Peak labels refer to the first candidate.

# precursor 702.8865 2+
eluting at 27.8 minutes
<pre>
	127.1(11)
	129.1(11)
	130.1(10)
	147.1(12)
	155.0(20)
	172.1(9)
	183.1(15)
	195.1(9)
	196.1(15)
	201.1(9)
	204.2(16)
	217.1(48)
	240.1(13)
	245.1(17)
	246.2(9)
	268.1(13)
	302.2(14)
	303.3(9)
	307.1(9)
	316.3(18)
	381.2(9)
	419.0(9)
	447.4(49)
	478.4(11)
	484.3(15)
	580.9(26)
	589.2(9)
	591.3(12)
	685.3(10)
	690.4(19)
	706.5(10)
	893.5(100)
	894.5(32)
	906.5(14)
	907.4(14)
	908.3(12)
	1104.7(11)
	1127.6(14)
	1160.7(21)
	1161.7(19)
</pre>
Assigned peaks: 129.1 is y(1)-H2O | 147.1 is y(1) | 204.2 is y(2) | 217.1 is a(2) | 245.1 is b(2) | 302.2 is b(3) | 303.3 is y(3) | 381.2 is b(4)-H2O | 447.4 is y(8)++ | 484.3 is a(5) | 580.9 is y(11)++ | 591.3 is b(6)-H2O | 893.5 is y(8) | 894.5 is y(8) isotope | 1160.7 is y(11) | 1161.7 is y(11) isotope
Shortlist:
* MIGPIPQDHIVGK (high)
Modifications: none; Chemical formula: C63H105N17O17S; Precursor mass error: -0.8 ppm; Intensity explained: 58%; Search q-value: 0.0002; Protein match: Signal peptidase I (Ccel_2462, B8I626); Location: 171-183; Measured neutral mass: 1403.758 Da

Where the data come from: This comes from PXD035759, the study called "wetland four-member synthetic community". Sample conditions: organism: Ruminiclostridium cellulolyticum + Desulfovibrio vulgaris + Methanospirillum hungatei + Methanosaeta concilii; strain: H10 + Hildenborough + JF-1 + GP6; material: cells (quad-culture cell pellet); medium: modified VM medium with 10 g/L cellulose. The enzyme used for digestion was trypsin. The mass spectrometer used was LTQ Orbitrap Elite, with HCD as the fragmentation method. Fragment masses are of low resolution, good to about 0.5 m/z.